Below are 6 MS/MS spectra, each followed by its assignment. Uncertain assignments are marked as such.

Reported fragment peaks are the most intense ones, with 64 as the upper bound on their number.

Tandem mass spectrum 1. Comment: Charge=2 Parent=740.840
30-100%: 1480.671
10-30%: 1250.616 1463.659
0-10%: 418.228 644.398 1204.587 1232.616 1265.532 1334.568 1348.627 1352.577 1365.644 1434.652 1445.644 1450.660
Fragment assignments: 1348.627 [y_13-NH3], 1365.644 [y_13], 1334.568 [b_13], 418.228 [y_4], 644.398 [y_6]
Rank 1: DDPSQSANLLAEAK plus a sodium ion in place of a proton (+21.982 Da), site not determined
Confidence: 40%

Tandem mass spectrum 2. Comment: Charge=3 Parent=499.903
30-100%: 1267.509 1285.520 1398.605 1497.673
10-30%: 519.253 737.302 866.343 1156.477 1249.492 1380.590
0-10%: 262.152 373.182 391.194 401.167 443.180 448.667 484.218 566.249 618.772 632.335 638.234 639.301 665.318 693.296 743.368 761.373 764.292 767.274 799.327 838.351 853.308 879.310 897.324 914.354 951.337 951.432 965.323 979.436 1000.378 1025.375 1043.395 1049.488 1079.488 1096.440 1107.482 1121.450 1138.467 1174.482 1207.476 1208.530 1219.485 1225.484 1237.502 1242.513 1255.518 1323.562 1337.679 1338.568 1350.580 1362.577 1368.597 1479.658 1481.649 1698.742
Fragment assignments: 1398.605 [y_11], 1497.673 [precursor], 1285.520 [y_10], 1267.509 [y_10-H2O], 1380.590 [y_11-H2O], 1156.477 [y_9], 519.253 [y_4], 737.302 [b_6], 866.343 [b_7], 1043.395 [y_8], 391.194 [y_3], 838.351 [a_7], 914.354 [y_7], 1079.488 [a_9], 632.335 [y_5], 1138.467 [y_9-H2O], 1107.482 [b_9], 1025.375 [y_8-H2O], 897.324 [y_7-NH3], 262.152 [y_2], 951.432 [a_8], 743.368 [y_6-H2O], 1323.562 [b_11], 761.373 [y_6], 373.182 [y_3-H2O], 448.667 [y_7-H2O++], 1219.485 [b_10-NH3], 979.436 [b_8]
Rank 1: VLELEDELQESR plus a potassium ion in place of a proton (+37.956 Da), site not determined
Confidence: 90%

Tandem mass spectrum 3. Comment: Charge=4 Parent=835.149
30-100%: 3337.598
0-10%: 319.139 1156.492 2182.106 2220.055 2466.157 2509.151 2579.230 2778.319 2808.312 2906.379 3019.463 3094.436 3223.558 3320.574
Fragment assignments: 3337.598 [precursor], 2466.157 [b_23], 3094.436 [b_29], 3019.463 [y_28], 1156.492 [b_10], 2906.379 [y_27], 2182.106 [y_21], 2579.230 [b_24], 319.139 [b_3], 3223.558 [y_30], 2778.319 [y_26], 2808.312 [b_26]
Rank 1: NGFIQSLKDDPSQSANVLGEAQKLNDSQAPK with a calcium ion in place of two protons (+37.947 Da); the site is not settled
Confidence: 40%

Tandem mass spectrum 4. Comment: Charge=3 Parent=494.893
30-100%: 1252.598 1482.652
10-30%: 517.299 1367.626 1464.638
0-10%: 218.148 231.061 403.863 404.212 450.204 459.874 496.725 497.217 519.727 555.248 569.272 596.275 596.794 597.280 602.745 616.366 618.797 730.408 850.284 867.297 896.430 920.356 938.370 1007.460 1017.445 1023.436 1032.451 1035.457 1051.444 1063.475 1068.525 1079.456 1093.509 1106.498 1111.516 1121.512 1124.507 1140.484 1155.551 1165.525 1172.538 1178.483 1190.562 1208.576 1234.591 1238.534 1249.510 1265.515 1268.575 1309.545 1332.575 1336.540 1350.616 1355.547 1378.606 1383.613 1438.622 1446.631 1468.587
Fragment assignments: none made
Rank 1: not identified

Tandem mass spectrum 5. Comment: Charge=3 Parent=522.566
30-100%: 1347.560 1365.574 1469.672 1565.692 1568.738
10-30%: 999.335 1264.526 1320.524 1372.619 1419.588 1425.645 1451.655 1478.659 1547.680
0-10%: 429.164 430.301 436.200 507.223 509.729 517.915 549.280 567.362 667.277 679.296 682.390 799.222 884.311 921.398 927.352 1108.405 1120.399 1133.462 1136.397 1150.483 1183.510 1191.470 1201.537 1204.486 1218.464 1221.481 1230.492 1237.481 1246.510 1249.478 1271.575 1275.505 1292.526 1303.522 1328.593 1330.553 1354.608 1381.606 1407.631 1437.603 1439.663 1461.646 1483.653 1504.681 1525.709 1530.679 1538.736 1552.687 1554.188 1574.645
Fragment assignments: 1365.574 [y_11], 1565.692 [precursor], 1347.560 [y_11-H2O], 1320.524 [b_11], 1478.659 [y_12], 999.335 [b_8], 1264.526 [y_10], 1419.588 [b_12], 1136.397 [b_9], 567.362 [y_5], 1461.646 [y_12-NH3], 1221.481 [a_10], 1150.483 [y_9], 1246.510 [y_10-H2O], 1249.478 [b_10], 1292.526 [a_11], 1133.462 [y_9-NH3], 1108.405 [a_9], 682.390 [y_6], 430.301 [y_4], 884.311 [b_7]
Rank 1: SLTNDWEDHLAVK and a calcium ion in place of two protons (+37.947 Da), position not fixed by the fragments
Confidence: 90%

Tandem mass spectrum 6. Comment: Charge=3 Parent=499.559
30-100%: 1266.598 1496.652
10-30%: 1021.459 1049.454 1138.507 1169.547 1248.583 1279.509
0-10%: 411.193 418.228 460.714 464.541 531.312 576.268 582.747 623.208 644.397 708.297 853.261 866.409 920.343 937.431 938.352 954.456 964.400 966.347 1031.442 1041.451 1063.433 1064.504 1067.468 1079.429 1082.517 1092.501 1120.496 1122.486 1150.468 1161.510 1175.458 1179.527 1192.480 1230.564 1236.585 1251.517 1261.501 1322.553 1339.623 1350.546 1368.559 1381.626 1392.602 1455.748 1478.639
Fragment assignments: none made
Rank 1: no peptide assigned

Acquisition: Taxon: Homo sapiens. Caco-2 lysates (1 mg protein) co-immunoprecipitated with Protein A agarose, on-bead digestion, C18 stagetip desalting; Evosep One, 8 cm C18 column, 33 samples/day gradient; Bruker timsTOF Pro, positive mode, PASEF. The digest was prepared with trypsin. Peaks come from MaxQuant's processed lists, in which most multiply charged fragments are given as 1+.